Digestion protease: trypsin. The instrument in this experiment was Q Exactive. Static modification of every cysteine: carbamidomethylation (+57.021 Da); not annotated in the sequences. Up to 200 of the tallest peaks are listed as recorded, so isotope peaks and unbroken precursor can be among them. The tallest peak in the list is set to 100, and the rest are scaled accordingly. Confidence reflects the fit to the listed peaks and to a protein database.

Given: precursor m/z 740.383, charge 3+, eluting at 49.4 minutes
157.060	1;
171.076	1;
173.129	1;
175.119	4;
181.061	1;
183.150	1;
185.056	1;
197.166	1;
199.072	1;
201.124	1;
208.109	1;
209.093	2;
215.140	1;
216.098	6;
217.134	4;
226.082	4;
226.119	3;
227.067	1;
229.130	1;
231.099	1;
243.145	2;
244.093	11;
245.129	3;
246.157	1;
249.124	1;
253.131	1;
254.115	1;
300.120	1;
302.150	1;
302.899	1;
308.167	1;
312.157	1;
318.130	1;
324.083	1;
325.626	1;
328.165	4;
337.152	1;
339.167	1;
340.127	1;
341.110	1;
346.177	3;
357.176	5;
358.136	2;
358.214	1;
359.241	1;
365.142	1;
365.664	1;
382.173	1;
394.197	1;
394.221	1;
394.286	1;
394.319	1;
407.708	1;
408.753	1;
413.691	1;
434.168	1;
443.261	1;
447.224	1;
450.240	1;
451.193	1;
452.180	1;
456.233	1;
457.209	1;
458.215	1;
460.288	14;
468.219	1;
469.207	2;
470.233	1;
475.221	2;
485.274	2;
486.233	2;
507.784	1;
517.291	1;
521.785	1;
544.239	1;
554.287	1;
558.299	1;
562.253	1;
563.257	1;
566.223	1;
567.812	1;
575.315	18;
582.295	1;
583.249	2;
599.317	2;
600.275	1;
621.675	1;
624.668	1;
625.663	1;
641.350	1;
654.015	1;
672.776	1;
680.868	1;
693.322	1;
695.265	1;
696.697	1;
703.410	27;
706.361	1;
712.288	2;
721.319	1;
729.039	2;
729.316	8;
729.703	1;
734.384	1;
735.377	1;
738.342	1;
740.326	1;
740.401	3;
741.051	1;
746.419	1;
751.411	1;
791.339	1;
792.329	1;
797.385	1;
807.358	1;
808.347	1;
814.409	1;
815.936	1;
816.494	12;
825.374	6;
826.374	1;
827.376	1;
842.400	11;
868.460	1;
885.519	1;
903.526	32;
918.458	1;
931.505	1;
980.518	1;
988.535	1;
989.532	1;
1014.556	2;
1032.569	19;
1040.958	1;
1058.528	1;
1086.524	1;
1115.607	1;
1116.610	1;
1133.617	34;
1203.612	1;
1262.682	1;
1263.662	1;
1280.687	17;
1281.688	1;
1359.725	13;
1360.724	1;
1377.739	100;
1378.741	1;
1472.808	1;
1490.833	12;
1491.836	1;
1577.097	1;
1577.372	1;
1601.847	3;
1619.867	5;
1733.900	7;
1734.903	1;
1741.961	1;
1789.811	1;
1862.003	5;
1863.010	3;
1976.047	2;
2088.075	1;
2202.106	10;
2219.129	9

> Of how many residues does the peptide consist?
Residue count: 19.

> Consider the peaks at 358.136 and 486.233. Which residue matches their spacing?
Difference 128.097, in line with lysine (K) (residue mass 128.095).

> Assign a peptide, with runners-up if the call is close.
NENKNELPFTESLKDTIAR (0.99)

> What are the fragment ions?
y12 = 1377.739, y10 = 1133.617, y8 = 903.526, y6 = 703.410, y9 = 1032.569, y5 = 575.315, y11 = 1280.687, y4 = 460.288, y12-H2O = 1359.725, y7 = 816.494, y13 = 1490.833, b7 = 842.400, b2 = 244.093, p = 2219.129, b6 = 729.316, y15 = 1733.900, b7-NH3 = 825.374, a2 = 216.098, y14 = 1619.867, y16 = 1862.003, int. NEL = 357.176, b2-H2O = 226.082, int. PF-CO = 217.134, y1 = 175.119, int. PFT-H2O = 328.165, y16 M+1 = 1863.010, int. PF = 245.129, y14-H2O = 1601.847, int. PFT = 346.177, int. NK = 243.145, b6-NH3 = 712.288, y9-H2O = 1014.556, y17 = 1976.047, b4-NH3 = 469.207, b3 = 358.136, b5-NH3 = 583.249, b4 = 486.233, int. PFTE = 475.221, int. KNEL = 485.274, b5 = 600.275, y18-NH3 = 2088.075, b9 = 1086.524, y15 M+1 = 1734.903, b2-NH3 = 227.067, y2 = 246.157, y17^2+ = 988.535, y13-H2O = 1472.808, y12 M+1 = 1378.741, int. PFTES = 562.253, int. TES-H2O = 300.120, b14-NH3^2+ = 814.409, int. TI = 215.140, y10-H2O = 1115.607, y11-H2O = 1262.682, int. TE = 231.099, b3-NH3 = 341.110, int. TES = 318.130, y3 = 359.241, y11 M+1 = 1281.688, b12-H2O^2+ = 693.322, y16^2+ = 931.505, y4-NH3 = 443.261, b8^2+ = 470.233, y10-H2O M+1 = 1116.610, y11-NH3 = 1263.662, y8-H2O = 885.519, y12-H2O M+1 = 1360.724, a9 = 1058.528, y2-NH3 = 229.130, y9-H2O^2+ = 507.784, int. NEL-H2O = 339.167, int. SL-CO = 173.129, int. FT = 249.124, p-H2O^3+ = 734.384, y13 M+1 = 1491.836, b4-H2O = 468.219, int. LPF = 358.214, b3-H2O = 340.127, b7-NH3 M+1 = 826.374, y7^2+ = 408.753, int. PFTES M+1 = 563.257, int. SL = 201.124, b7-NH3 M+2 = 827.376

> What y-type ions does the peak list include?
y1, y2, y3, y4, y5, y6, y7, y8, y9, y10, y11, y12, y13, y14, y15, y16 and y17.

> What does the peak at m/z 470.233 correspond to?
The ion b8^2+ accounts for m/z 470.233: the first 8 residues (NENKNELP), charge 2+.